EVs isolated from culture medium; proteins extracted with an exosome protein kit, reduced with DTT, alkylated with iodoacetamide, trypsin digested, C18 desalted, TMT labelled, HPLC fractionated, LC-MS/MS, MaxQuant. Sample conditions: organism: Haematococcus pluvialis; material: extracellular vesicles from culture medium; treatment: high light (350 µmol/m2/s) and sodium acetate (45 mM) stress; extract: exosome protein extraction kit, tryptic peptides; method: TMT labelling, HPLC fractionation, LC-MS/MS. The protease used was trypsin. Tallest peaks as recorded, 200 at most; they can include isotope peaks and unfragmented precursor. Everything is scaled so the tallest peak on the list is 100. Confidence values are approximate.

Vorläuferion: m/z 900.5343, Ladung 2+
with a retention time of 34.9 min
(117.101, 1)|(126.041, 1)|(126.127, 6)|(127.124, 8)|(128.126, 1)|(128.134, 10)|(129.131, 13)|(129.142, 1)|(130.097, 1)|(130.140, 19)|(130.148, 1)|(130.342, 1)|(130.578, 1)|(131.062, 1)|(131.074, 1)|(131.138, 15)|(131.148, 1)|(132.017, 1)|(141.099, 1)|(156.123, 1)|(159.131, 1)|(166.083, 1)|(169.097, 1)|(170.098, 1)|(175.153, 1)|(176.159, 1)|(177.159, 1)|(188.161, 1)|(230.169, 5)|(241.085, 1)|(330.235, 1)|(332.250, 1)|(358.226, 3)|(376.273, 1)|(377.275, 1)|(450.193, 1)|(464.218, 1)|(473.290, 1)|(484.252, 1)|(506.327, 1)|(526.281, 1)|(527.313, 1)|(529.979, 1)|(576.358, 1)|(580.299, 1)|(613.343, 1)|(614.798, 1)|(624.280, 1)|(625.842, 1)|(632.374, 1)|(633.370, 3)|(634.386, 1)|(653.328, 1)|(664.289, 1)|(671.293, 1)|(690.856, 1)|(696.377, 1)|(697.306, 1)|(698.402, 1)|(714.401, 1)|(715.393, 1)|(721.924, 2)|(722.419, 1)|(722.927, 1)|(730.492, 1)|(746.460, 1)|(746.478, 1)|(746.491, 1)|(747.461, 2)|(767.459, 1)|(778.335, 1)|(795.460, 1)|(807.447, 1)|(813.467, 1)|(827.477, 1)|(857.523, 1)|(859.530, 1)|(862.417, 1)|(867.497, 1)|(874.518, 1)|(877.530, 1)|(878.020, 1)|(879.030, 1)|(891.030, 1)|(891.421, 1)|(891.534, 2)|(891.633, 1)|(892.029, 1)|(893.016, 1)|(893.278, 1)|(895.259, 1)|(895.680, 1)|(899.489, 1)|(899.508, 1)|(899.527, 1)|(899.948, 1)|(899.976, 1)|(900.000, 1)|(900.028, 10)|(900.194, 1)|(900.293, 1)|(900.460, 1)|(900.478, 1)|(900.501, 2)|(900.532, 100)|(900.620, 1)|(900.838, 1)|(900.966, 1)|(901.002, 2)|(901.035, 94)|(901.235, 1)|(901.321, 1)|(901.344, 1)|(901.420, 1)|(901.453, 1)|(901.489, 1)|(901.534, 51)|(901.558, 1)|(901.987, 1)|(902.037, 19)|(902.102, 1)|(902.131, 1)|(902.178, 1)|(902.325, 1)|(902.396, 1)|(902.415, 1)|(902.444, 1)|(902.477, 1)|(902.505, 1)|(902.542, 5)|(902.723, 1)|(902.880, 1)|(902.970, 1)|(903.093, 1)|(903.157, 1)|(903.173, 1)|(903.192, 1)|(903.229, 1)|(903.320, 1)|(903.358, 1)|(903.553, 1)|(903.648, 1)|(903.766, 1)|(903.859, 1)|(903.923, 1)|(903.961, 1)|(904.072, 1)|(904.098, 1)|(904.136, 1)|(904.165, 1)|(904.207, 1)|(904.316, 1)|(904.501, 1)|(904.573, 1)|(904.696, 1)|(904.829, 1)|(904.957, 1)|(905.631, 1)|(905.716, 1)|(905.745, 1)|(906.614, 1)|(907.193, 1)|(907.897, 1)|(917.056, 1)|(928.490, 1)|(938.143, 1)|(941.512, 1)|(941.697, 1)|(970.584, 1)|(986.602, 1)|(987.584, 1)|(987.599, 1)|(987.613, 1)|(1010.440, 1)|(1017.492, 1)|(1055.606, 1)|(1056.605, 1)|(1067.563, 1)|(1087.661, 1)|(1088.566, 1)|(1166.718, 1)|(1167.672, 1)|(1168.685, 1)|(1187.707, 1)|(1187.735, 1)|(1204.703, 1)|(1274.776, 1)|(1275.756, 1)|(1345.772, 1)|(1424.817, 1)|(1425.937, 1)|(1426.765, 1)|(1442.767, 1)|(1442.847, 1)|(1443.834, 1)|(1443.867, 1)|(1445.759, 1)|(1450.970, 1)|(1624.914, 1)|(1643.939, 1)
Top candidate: [TMT6plex]-QPASTVQILGAEK[TMT6plex] (0.99)
Calculated mass: 1799.0558 Da; Error: -1.0 ppm; Matched intensity: 45%; Cleavages seen: 11 of 12; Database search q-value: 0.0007
Labelled peaks: reporter ion at 126.127 | reporter ion at 127.124 | reporter ion at 128.126 | reporter ion at 128.134 | reporter ion at 129.131 | reporter ion at 129.142 | reporter ion at 130.140 | reporter ion at 130.148 | reporter ion at 131.138 | reporter ion at 131.148 | whole tag at 230.169 | a1 at 330.235 | b1 at 358.226 | y1 at 376.273 | y1 M+1 at 377.275 | y3 at 576.358 | b4 at 613.343 | y4 at 633.370 | b5-H2O at 696.377 | b5 at 714.401 | y12++ at 721.924 | y5 at 746.460 | b6-H2O at 795.460 | b6 at 813.467 | y6 at 859.530 | parent-H2O++ at 891.534 | parent-H2O++ M+1 at 892.029 | parent++ at 900.532 | b7 at 941.512 | y7-NH3 at 970.584 | y7 at 987.613 | b9 at 1167.672 | b9 M+1 at 1168.685 | y9 at 1187.707 | y10 at 1274.776 | y11 at 1345.772 | b12 at 1424.817 | y12 at 1442.847